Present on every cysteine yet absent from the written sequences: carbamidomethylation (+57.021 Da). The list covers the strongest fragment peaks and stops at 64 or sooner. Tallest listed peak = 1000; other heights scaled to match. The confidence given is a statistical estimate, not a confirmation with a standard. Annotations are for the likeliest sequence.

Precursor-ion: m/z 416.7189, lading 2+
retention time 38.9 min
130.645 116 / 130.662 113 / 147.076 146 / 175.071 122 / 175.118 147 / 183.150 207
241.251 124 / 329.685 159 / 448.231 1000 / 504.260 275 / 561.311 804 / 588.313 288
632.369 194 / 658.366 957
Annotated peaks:
a2: 147.076
b2: 175.071
y1: 175.118
y5²⁺: 329.685
y3: 448.231
y4: 561.311
y5: 658.366
Interpretation: SSPLSWR
Estimated probability: 0.95
Mods: none | Chemical formula: C37H57N11O11 | Calculated monoisotopic mass: 831.4239 Da | Explained intensity: 72% | Neutral mass: 831.423 Da | Order taken from the database: S5-W6

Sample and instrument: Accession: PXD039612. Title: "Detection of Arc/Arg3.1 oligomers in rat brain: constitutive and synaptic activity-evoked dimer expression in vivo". Taxonomy: Rattus norvegicus. Proteins were digested with trypsin. Fragmentation by HCD; spectra measured on Orbitrap Exploris 480.